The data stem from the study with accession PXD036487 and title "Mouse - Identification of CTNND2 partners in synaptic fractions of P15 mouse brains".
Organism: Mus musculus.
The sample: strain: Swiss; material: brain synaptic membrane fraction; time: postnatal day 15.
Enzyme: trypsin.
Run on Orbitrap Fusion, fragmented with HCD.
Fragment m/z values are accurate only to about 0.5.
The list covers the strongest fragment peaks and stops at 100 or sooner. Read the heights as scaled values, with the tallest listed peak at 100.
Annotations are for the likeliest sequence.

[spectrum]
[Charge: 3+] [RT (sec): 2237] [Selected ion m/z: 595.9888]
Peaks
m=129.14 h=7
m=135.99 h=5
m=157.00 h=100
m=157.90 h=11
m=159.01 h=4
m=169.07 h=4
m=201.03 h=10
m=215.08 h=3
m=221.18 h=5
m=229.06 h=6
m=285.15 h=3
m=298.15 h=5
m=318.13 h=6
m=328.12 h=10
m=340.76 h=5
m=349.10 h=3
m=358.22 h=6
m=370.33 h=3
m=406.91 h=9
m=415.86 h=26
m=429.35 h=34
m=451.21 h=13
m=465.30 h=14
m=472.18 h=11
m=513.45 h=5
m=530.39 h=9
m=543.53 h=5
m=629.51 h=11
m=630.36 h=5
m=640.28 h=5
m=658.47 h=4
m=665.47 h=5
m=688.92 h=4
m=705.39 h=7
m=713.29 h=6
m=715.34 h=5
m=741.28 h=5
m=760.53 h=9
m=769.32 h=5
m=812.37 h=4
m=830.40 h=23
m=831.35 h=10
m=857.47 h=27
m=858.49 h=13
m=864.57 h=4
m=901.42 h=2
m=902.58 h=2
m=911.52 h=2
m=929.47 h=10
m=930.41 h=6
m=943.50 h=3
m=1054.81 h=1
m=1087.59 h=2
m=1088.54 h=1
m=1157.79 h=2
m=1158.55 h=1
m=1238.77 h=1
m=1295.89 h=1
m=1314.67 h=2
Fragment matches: {"y3": 318.13, "b6^2+": 358.22, "b7-18^2+": 406.91, "b7^2+": 415.86, "y8^2+": 429.35, "b8^2+": 465.30, "y5": 530.39, "y6": 629.51, "y6 iso1": 630.36, "b6": 715.34, "y7": 760.53, "b7-18": 812.37, "b7": 830.40, "b7 iso1": 831.35, "y8": 857.47, "y8 iso1": 858.49, "b8-18": 911.52, "b8": 929.47, "b8 iso1": 930.41}
Plausible peptides: {"RVKDSEDVPMVLVGNK": "90%"}
Modified residues: none
Calculated monoisotopic mass: 1784.9455 Da
Explained intensity: 45%
Backbone bonds with an ion: 7 of 15
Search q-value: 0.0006
From protein: GTPase KRas (Kras, P32883)
Location: 102-117
Taxon: Mus musculus
Neutral mass: 1784.945 Da
Order not fixed by the main ion series: R1-E6, L12-V13, G14-K16